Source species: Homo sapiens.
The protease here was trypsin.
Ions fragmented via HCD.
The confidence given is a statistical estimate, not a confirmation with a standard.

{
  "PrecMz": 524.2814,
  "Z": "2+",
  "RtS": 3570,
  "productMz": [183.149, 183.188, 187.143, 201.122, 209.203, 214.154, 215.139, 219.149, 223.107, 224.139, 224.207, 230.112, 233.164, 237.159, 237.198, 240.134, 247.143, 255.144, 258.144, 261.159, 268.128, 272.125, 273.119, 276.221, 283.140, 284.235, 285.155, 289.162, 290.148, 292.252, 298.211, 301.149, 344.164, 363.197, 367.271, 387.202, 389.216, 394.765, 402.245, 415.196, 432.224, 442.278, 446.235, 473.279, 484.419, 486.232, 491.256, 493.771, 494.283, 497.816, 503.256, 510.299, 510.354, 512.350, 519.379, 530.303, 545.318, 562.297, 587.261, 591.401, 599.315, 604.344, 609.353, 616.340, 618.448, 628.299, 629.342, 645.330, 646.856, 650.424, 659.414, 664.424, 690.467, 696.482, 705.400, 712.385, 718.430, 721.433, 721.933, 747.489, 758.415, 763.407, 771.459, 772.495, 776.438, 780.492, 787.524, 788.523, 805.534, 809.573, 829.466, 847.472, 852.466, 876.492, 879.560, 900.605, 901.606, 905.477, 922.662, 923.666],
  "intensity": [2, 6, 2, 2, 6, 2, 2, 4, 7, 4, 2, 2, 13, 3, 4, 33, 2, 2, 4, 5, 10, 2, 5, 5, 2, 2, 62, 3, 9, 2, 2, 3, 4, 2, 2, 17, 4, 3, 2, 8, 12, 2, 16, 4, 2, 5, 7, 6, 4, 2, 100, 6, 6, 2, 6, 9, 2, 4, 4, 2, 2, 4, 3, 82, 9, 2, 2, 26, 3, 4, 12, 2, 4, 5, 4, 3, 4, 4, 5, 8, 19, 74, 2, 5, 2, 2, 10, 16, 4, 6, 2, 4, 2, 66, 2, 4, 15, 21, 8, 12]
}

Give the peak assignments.
y2 at 290.148, y3 at 389.216, y4 at 446.235, y5 at 503.256, y6 at 616.340, y7 at 763.407, y8 at 876.492, b2 at 285.155, b3 at 432.224, b7 at 758.415, y2-NH3 at 273.119, y5-NH3 at 486.232, y6-NH3 at 599.315, b2-NH3 at 268.128, b3-NH3 at 415.196, internal-LF-CO at 233.164, internal-LF at 261.159, internal-GVD at 272.125

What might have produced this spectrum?
1. [Carbamyl]-QLFLGGVDR	99%

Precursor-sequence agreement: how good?
The m/z should be 524.2827 in theory, so the error is -2.5 ppm.

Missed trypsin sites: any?
None.

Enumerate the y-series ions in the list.
y2, y3, y4, y5, y6, y7 and y8.